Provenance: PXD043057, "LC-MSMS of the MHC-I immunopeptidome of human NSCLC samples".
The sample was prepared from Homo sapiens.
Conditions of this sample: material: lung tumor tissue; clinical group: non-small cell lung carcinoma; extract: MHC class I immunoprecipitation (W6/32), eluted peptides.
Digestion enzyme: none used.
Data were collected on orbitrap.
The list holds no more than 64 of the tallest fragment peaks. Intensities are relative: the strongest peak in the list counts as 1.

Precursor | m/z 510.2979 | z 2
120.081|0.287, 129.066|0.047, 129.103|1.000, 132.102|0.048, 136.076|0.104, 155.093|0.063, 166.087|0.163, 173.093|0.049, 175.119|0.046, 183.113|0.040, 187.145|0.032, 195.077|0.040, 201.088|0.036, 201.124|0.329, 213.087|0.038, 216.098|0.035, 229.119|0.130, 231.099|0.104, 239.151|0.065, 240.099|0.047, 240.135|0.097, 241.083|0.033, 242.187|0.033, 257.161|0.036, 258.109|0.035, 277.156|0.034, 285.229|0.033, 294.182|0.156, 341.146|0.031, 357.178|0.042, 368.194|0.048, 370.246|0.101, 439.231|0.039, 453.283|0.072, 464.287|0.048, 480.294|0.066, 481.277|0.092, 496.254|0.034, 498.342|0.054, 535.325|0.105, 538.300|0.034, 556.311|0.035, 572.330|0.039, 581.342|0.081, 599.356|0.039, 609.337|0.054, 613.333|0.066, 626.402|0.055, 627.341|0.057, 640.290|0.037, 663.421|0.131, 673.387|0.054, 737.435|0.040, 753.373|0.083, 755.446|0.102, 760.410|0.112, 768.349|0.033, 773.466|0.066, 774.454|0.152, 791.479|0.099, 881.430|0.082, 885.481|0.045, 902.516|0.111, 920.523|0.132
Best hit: VEQKAGIKF
Posterior probability: 99%
Alternative assignments: n/a
Modifications: none; Elemental formula: C47H78N12O13; Cleavages seen: 8 of 8; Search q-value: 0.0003; Protein: Nucleolar RNA helicase 2 (DDX21, Q9NR30); Organism: Homo sapiens; Neutral mass: 1018.581 Da
Interpreted peaks: {"166.087": "y1", "294.182": "y2", "464.287": "y4", "535.325": "y5", "663.421": "y6", "791.479": "y7", "920.523": "y8", "229.119": "b2", "357.178": "b3", "556.311": "b5", "613.333": "b6", "277.156": "y2-17", "774.454": "y7-17", "902.516": "y8-18", "538.300": "b5-18", "201.124": "a2", "257.161": "internal-KAG", "370.246": "internal-KAGI", "120.081": "F immonium"}